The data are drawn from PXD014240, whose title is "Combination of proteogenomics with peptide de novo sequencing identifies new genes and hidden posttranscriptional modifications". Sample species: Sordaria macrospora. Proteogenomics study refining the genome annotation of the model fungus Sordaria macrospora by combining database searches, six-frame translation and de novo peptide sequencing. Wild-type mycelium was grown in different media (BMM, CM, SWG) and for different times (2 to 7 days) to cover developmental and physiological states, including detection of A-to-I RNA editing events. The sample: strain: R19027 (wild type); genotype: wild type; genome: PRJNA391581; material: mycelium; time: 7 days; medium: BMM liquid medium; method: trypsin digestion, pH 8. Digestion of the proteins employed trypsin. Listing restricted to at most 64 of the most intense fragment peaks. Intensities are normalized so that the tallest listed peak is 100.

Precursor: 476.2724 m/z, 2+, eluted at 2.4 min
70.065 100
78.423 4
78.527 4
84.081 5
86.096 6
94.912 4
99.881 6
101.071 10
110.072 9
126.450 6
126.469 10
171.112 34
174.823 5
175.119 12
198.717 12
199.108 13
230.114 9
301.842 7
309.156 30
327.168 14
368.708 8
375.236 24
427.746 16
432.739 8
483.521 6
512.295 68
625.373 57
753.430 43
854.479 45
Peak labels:
mz,ion
175.12,y1
375.24,y3
512.30,y4
625.37,y5
753.43,y6
854.48,y7
427.75,y7 2+
199.11,b2
327.17,b3
368.71,y6-NH3 2+
309.16,b3-H2O
171.11,a2
230.11,int(TQ)
70.07,imm P
86.10,imm L/I
101.07,imm Q
110.07,imm H
Proposed sequence: PTQIHTVR 0.99
Modifications: none
Chemical formula: C41H70N14O12
Monoisotopic mass: 950.5298 Da
Precursor mass error: +0.5 ppm
Share of listed intensity explained: 87%
Cleavages seen: 6 of 7
Measured neutral mass: 950.530 Da
Cleavage: one end was not made by the enzyme
Residues whose order the peaks leave open: T6-V7